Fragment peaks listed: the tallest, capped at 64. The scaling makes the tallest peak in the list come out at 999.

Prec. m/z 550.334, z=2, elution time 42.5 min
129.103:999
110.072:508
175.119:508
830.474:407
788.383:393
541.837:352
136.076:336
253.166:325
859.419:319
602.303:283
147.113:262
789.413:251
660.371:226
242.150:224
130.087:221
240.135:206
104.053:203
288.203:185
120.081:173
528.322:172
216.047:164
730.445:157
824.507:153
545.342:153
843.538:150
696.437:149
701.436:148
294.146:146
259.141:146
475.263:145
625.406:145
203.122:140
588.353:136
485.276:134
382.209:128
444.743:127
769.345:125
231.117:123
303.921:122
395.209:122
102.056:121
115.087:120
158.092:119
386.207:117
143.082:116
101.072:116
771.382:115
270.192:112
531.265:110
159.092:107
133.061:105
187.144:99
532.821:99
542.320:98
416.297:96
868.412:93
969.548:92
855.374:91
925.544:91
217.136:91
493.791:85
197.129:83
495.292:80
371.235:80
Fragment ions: 175.119 [y1+ +R], 475.263 [y4+ +AQT], 588.353 [y5+ +I], 701.436 [y6+ +L], 830.474 [y7+ +E], 493.791 [y8++ +R], 270.192 [b2+ +IR], 625.406 [b5+ +ELI], 696.437 [b6+ +A], 824.507 [b7+ +Q], 925.544 [b8+ +T], 158.092 [y1-NH3+], 259.141 [y2-NH3+], 969.548 [y8-NH3+], 485.276 [y8-NH3++], 253.166 [b2-NH3+], 382.209 [b3-NH3+], 495.292 [b4-NH3+], 371.235 [a3+], 101.072 [Imm-Q], 102.056 [Imm-E]
Best hit: IRELIAQTR
Reliability: secure
Modifications: none; Chemical formula: C47H86N16O14; Share of listed intensity explained: 29%; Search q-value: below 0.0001; From protein: Laminin subunit alpha-4 (Lama4, P97927); Position in protein: 811-819; Taxon: Mus musculus

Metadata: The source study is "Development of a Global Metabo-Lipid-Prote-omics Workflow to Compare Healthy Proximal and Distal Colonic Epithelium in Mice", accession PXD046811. This sample is of Mus musculus origin. Recorded for this sample: genotype: wild type; health: healthy. Digestion protease: trypsin. Mass spectrometer Q Exactive HF-X, fragmentation HCD.